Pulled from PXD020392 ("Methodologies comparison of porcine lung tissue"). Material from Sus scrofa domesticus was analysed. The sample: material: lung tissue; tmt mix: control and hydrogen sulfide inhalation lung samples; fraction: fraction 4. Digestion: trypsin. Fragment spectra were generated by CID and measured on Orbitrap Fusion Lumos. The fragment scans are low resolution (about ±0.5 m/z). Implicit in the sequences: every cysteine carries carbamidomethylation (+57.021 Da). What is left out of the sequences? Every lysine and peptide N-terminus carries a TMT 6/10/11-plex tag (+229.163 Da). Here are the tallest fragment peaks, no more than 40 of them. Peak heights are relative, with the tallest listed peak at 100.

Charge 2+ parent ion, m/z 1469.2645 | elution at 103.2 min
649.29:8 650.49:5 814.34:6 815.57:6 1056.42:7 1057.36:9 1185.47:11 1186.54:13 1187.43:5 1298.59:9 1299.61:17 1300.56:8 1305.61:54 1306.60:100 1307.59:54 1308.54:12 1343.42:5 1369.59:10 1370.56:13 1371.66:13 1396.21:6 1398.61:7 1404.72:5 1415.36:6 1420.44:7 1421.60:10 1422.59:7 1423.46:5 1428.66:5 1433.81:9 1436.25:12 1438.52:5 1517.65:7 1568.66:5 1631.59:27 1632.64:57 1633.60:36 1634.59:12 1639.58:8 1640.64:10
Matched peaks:
649.29 → y5
1305.61 → y11
1057.36 → b8
1186.54 → b9 +E
1299.61 → b10 +I
1370.56 → b11 +A
1517.65 → b12 +F
1632.64 → b13 +D
1187.43 → b9 13C
1300.56 → b10 13C
1371.66 → b11 13C
1633.60 → b13 13C
Proposed peptide: AADQAELEEIAFDPSLVFIPTEFR
ID confidence: highly likely, 90%
PTMs: only the fixed ones | Chemical formula: C132[13C]4H206N29[15N]O42 | Observed mass: 2936.514 Da | Order not shown by the fragments: A1-E8, P14-I19, P20-R24